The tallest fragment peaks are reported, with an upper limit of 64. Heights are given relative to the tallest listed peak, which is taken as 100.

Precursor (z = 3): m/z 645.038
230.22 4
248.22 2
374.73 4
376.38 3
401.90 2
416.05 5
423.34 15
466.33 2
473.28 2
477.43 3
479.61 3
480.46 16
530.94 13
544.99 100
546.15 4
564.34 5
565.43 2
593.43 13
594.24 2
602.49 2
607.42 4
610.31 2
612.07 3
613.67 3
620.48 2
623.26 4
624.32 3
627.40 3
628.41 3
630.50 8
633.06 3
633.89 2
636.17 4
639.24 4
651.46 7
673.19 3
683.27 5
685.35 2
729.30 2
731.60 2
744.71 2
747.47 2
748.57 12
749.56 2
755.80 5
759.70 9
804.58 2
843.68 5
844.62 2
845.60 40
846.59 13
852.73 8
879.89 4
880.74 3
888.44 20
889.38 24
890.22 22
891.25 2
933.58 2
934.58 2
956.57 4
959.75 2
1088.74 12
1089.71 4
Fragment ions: 376.38 (y1 +K[+229.1629]) | 477.43 (y2 +T) | 564.34 (y3 +S) | 651.46 (y4 +S) | 748.57 (y5 +P) | 845.60 (y6 +P) | 423.34 (y6++) | 759.70 (y10++) | 473.28 (b2 +[+229.1629]-WG) | 959.75 (b4 +K[+229.1629]E) | 480.46 (b4++) | 1088.74 (b5 +E) | 544.99 (b5++) | 593.43 (b6++ +P) | 565.43 (y3 isotope) | 749.56 (y5 isotope) | 846.59 (y6 isotope) | 1089.71 (b5 isotope)
Match: [+229.1629]-WGK[+229.1629]EEPPSSTK[+229.1629]
Match probability: 99%
Chemical formula: C79[13C]12H144N17[15N]3O25
Calculated mass: 1932.0925 Da
Precursor neutral mass: 1932.092 Da

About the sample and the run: The biological material was derived from Mus musculus. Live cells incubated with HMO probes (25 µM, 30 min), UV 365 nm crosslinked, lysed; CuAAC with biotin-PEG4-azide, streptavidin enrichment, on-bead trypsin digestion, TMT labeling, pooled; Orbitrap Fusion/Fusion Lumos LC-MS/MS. Conditions of this sample: strain: RAW 264.7; material: macrophage cells; extract: streptavidin enrichment of probe-crosslinked proteins. Enzyme: trypsin. The data were collected using CID fragmentation. Fragment tolerance: 0.5 m/z.